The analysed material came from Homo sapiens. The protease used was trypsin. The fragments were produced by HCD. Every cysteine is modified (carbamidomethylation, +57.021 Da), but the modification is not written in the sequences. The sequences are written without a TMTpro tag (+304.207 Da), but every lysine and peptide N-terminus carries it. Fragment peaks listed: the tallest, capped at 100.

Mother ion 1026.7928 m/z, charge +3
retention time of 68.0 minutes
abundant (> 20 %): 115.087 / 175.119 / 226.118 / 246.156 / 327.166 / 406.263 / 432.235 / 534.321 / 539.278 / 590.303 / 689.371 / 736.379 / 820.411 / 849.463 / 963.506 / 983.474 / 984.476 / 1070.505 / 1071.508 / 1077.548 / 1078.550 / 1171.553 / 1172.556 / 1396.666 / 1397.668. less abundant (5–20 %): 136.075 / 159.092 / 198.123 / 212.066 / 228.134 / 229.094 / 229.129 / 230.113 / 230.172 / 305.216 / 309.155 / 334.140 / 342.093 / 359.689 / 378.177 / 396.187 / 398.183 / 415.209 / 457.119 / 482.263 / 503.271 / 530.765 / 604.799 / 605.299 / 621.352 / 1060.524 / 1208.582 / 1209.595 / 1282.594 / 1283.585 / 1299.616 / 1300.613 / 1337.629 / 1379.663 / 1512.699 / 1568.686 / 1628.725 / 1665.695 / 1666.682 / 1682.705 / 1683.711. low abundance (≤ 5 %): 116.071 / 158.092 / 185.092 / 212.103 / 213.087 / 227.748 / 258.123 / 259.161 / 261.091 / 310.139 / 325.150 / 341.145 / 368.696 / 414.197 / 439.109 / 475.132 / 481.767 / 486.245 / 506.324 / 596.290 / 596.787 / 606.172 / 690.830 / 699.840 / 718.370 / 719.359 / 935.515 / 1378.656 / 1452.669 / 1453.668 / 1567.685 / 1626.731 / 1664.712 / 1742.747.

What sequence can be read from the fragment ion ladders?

The precursor is at m/z 1026.7928, its charge is 3+, and its neutral mass is 3077.357 Da.

y ladder, starting at 19.018 for water plus a proton, read from the C-terminus:
y1 175.119: +156.101 = R
y2 246.156: +71.037 = A
y3 432.235: +186.079 = W
y4 503.271: +71.036 = A
y5 590.303: +87.032 = S
y6 689.371: +99.068 = V
y7 820.411: +131.040 = M
y8 983.474: +163.063 = Y
y9 1070.505: +87.031 = S
y10 1171.553: +101.048 = T
y11 1299.616: +128.063 = Q
y12 1396.666: +97.050 = P
y14 1626.731: +230.065 = maybe D + D
How far from the last y ion to MH+? 1451.63 = a gap (residues unknown)

Here is the b series, read from the N-terminus and starting from a proton (1.007):
b1 406.263: +405.256 = T with the terminal +304.21
b2 534.321: +128.058 = Q
b3 621.352: +87.031 = S
b4 736.379: +115.027 = D
b5 849.463: +113.084 = L/I
b6 963.506: +114.043 = N
b7 1077.548: +114.042 = N
b8 1208.582: +131.034 = M
b9 1337.629: +129.047 = E
b10 1452.669: +115.040 = D
b11 1567.685: +115.016 = D
b12 1682.705: +115.020 = D

The matching peptide is TQSDLNNMEDDDPQTSYMVSAWAR; 3077.367 Da is its calculated mass. Note that the steps do not separate L from I.

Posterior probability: 0.99
What each peak is:
  175.119 y1+
  246.156 y2+
  432.235 y3+
  503.271 y4+
  590.303 y5+
  689.371 y6+
  820.411 y7+
  983.474 y8+
  1070.505 y9+
  1171.553 y10+
  1299.616 y11+
  1396.666 y12+
  1626.731 y14+
  406.263 b1+
  534.321 b2+
  621.352 b3+
  736.379 b4+
  849.463 b5+
  963.506 b6+
  1077.548 b7+
  1208.582 b8+
  1337.629 b9+
  1452.669 b10+
  1567.685 b11+
  1682.705 b12+
  158.092 y1-NH3+
  229.129 y2-NH3+
  415.209 y3-NH3+
  486.245 y4-NH3+
  1282.594 y11-NH3+
  1378.656 y12-H2O+
  718.370 b4-H2O+
  719.359 b4-NH3+
  1060.524 b7-NH3+
  1664.712 b12-H2O+
  1665.695 b12-NH3+
  506.324 a2+
  935.515 a6+
  185.092 int. DP-CO
  198.123 int. PQ-CO
  212.103 int. QT-H2O
  213.087 int. DP
  226.118 int. PQ
  228.134 int. LN
  229.094 int. NN
  230.113 int. QT
  258.123 int. AW
  261.091 int. ME
  309.155 int. PQT-H2O
  327.166 int. PQT
  341.145 int. DPQ
  414.197 int. PQTS
  475.132 int. EDDD
  136.075 immonium Y
  159.092 immonium W
  305.216 whole tag
  984.476 y8+ isotope
  1071.508 y9+ isotope
  1078.550 b7+ isotope
  1172.556 y10+ isotope
  1209.595 b8+ isotope
  1397.668 y12+ isotope
  1453.668 b10+ isotope
  1568.686 b11+ isotope
  1683.711 b12+ isotope